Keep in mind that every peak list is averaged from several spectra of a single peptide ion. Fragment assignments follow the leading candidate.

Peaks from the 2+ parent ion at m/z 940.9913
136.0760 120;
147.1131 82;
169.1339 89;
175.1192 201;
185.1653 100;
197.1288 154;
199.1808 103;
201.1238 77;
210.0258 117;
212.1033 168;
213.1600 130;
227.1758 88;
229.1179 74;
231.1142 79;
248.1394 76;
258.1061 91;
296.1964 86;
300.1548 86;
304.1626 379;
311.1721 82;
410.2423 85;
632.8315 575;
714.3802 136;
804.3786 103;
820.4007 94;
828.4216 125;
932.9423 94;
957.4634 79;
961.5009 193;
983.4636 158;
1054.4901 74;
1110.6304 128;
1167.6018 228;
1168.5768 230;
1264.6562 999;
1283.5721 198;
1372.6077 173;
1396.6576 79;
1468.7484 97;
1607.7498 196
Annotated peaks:
mz,ion
175.1192,y1
304.1626,y2
828.4216,y7
957.4634,y8
632.8315,y11++
1468.7484,y13
213.1600,b2
714.3802,b7
1167.6018,b11
1264.6562,b12
185.1653,a2
169.1339,int PV-CO
197.1288,int PV
212.1033,int NP
258.1061,int AEG
296.1964,int PVV
311.1721,int NPV
410.2423,int NPVV
Rank 1: VLAEGFPPLENPVVDER, firm
Mods: none
Share of listed intensity explained: 59%
Residues the ladder does not order: V1-L2, A3-E4, G5-F6, P8-L9, V13-D15

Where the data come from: Species of origin: Escherichia coli. MS/MS fragmentation: HCD.